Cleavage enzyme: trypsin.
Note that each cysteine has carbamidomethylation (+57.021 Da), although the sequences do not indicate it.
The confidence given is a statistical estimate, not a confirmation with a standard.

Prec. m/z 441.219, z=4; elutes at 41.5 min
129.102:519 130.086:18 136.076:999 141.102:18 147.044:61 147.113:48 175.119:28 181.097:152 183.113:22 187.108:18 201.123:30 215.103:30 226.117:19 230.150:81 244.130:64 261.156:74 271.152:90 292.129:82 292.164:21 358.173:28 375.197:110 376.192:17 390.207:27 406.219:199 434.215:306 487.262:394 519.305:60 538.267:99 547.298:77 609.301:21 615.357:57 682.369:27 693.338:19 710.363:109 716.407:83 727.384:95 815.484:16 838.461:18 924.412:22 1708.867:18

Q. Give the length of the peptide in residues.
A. 14 residues in total.

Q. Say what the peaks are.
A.
129.102 → y1-18
130.086 → y1-17
136.076 → immonium Y
147.113 → y1
244.130 → y2-17
261.156 → y2
271.152 → b2
292.164 → internal YK
358.173 → y3-17
375.197 → y3
406.219 → a3
434.215 → b3
519.305 → a4
538.267 → y4
547.298 → b4
609.301 → y5
682.369 → a5
693.338 → b5-17
710.363 → b5
838.461 → b6
924.412 → y8

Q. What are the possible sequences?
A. RNYIYKGEEAYNNK
ID confidence: 0.99

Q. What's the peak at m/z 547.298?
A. m/z 547.298: b4, the first 4 residues (RNYI), charge 1+.

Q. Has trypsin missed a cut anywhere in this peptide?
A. The count is 2, after R1 and K6.